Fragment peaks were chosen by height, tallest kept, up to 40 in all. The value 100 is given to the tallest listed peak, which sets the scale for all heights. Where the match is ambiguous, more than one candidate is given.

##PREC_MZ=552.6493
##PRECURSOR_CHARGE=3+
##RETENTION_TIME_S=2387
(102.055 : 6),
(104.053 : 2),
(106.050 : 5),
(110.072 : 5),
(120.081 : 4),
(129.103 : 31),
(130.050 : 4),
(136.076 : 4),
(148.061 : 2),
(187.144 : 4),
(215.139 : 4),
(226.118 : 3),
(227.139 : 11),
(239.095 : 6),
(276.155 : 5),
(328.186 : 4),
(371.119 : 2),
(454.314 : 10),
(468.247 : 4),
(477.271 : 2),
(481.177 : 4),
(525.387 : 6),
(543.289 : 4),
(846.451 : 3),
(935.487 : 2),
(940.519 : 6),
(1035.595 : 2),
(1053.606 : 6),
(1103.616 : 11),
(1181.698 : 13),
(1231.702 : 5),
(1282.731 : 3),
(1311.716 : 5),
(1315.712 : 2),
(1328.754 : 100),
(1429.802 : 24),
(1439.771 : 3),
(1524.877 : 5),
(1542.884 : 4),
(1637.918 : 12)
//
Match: (ac)-ALTPELSRQTKLKE
ID confidence: strong
Lower-ranked matches: n/a
Molecular formula: C72H126N20O24
Matched intensity: 55%
Cleavages seen: 6 of 13
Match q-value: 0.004
From protein: Sulfotransferase 1C2 (Sult1c2, Q9D939)
Species: Mus musculus
Precursor neutral mass: 1654.926 Da
Residues whose order the peaks leave open: E5-L12
Fragment annotation: 102.055 [immonium E], 130.050 [y1-H2O], 148.061 [y1], 187.144 [int LT-CO], 215.139 [int LT], 227.139 [b2], 276.155 [y2], 328.186 [b3], 477.271 [y12+++], 1231.702 [y10], 1311.716 [y11-NH3], 1328.754 [y11], 1429.802 [y12], 1524.877 [y13-H2O], 1542.884 [y13]

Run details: The sample material stems from Mus musculus. Protease digestion: not performed. Acquisition was done on Q Exactive.